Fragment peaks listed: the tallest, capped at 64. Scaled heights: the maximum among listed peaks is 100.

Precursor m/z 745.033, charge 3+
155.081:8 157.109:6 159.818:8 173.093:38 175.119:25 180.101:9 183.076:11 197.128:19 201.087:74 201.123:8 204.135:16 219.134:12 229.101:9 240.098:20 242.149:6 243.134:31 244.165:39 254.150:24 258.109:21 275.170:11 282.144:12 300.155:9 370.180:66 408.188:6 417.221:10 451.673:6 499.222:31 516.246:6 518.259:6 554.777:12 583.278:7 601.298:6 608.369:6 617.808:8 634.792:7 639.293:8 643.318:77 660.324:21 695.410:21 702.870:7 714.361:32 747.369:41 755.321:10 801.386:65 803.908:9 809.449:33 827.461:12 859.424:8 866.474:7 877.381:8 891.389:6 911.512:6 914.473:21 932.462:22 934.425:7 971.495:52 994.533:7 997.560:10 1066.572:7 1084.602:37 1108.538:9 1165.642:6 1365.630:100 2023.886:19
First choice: C(pyrocam)LLEQLKPC(cam)HGLSAPENGAR
Posterior probability: 70%
Competing matches: anything else 30%
Neutral mass: 2232.077 Da
Assignments: 157.11 -> y1-H2O, 175.12 -> y1, 201.12 -> int(LS), 229.10 -> a2, 240.10 -> int(EQ-H2O), 242.15 -> int(QL), 243.13 -> int(LE), 258.11 -> int(EQ), 370.18 -> b3, 417.22 -> y4, 499.22 -> b4, 554.78 -> y11²⁺, 634.79 -> y12²⁺, 643.32 -> y6, 660.32 -> b11²⁺, 714.36 -> y7, 747.37 -> y14²⁺, 801.39 -> y8, 803.91 -> y15²⁺, 859.42 -> y16-NH3²⁺, 914.47 -> y9, 932.46 -> y17²⁺, 971.50 -> y10, 1108.54 -> y11, 1365.63 -> y13

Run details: Organism: Homo sapiens. Sample conditions: material: cerebrospinal fluid. The digest was prepared with trypsin. Data acquired on Q Exactive. Charge deconvolution was applied to those fragments whose charge was readable.